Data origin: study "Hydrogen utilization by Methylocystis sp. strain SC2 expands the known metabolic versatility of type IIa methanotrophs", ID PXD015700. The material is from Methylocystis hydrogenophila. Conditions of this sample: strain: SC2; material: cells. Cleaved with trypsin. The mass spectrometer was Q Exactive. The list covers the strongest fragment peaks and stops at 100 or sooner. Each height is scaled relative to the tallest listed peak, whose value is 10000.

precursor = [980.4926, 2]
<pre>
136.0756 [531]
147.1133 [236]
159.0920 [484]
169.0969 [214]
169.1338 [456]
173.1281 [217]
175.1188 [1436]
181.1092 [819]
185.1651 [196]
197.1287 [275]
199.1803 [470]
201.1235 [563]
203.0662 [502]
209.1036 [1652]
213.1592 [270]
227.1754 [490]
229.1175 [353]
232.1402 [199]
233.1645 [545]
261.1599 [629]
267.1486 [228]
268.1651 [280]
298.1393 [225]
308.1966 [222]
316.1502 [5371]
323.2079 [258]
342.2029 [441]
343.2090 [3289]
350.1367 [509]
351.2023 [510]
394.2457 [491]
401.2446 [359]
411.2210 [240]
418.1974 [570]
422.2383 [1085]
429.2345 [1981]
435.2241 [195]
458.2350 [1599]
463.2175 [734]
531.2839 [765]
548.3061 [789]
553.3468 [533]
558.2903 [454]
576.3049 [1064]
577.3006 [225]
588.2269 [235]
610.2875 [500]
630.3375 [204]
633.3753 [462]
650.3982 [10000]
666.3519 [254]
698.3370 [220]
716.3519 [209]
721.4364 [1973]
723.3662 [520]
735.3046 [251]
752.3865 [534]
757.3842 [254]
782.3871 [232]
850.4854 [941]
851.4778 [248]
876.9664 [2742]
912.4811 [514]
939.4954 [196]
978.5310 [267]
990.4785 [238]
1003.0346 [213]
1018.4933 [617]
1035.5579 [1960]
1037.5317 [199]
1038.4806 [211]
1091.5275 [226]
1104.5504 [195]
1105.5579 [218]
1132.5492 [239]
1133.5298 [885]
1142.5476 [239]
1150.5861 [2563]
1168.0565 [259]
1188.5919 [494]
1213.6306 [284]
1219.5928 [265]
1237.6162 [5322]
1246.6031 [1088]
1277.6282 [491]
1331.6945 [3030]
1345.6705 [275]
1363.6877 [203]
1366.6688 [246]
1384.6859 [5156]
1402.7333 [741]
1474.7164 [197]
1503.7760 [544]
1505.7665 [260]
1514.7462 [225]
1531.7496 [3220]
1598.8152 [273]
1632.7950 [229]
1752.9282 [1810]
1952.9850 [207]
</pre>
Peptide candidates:
#1 SDLLFFSDGQEAPPLPAR, 99%
Mods: none | Elemental formula: C89H134N22O28 | Precursor error: -1.6 ppm | Explained intensity: 61% | Backbone bonds with an ion: 14 of 17 | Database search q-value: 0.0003
Peak identities: 650.3982 is y6, 316.1502 is b3, 1237.6162 is y12, 1384.6859 is y13, 343.2090 is y3, 1531.7496 is y14, 1150.5861 is y11, 429.2345 is b4, 721.4364 is y7, 1035.5579 is y10, 175.1188 is y1, 576.3049 is b5, 850.4854 is y8, 548.3061 is a5, 261.1599 is int LF, 201.1235 is int DL-CO, 233.1645 is int LF-CO, 553.3468 is y5, 723.3662 is b6, 350.1367 is int FSD, 203.0662 is b2, 227.1754 is int LL, 199.1803 is int LL-CO, 633.3753 is y6-NH3, 558.2903 is b5-H2O, 342.2029 is int DLL, 229.1175 is int DL, 978.5310 is y9, 1366.6688 is y13-H2O, 411.2210 is b4-H2O, 298.1393 is b3-H2O, 308.1966 is int PPL, 169.0969 is int AP